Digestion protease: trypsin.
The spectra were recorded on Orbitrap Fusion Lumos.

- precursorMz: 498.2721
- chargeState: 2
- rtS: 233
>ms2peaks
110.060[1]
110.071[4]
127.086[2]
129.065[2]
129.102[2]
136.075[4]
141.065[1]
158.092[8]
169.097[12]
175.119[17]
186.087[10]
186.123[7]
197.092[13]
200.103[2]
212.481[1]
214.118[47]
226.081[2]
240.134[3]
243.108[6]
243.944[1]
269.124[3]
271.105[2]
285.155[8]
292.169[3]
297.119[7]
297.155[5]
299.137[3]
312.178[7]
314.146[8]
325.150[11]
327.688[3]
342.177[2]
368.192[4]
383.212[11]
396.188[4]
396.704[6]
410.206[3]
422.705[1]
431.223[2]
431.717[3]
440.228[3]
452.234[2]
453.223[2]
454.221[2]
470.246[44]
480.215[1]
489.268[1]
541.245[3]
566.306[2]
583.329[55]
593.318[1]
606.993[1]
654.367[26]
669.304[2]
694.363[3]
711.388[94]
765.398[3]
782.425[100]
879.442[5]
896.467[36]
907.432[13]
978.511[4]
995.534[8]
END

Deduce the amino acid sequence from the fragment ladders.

The precursor sits at m/z 498.2721 with charge 2+, so the neutral mass is 994.530 Da.

y ladder, starting at 19.018 for water plus a proton, read from the C-terminus:
y1 175.119: +156.101 = R
y2 312.178: +137.059 = H
y3 383.212: +71.034 = A
y4 470.246: +87.034 = S
y5 583.329: +113.083 = L/I
y6 654.367: +71.038 = A
y7 711.388: +57.021 = G
y8 782.425: +71.037 = A
y9 896.467: +114.042 = N
From the final y ion to the whole peptide (MH+): 99.07 = V

Reading the b ions from the N-terminus, with a proton (1.007) as the start:
b2 214.118: +213.111 = a mass that would fit G + R, or N + V
b3 285.155: +71.037 = A
b4 342.177: +57.022 = G

The sequence assigned to this spectrum is VNAGALSAHR, and its computed mass is 994.531 Da. Caveat: nothing in these steps tells L from I.

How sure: 99%
What each peak is: y1 = 175.119; y2 = 312.178; y3 = 383.212; y4 = 470.246; y5 = 583.329; y5++ = 292.169; y6 = 654.367; y6++ = 327.688; y7 = 711.388; y8 = 782.425; y9 = 896.467; b2 = 214.118; b3 = 285.155; b4 = 342.177; y1-NH3 = 158.092; y4-H2O = 452.234; y4-NH3 = 453.223; y5-NH3 = 566.306; y7-NH3 = 694.363; y8-NH3 = 765.398; y9-NH3 = 879.442; y9-NH3++ = 440.228; b2-NH3 = 197.092; b4-NH3 = 325.150; b5-NH3 = 396.188; a2 = 186.123; precursor-H2O++ = 489.268; precursor = 995.534; int. AG = 129.065; int. NA = 186.087; int. AGA = 200.103; int. NAG = 243.108; int. NAGA = 314.146; imm(H) = 110.071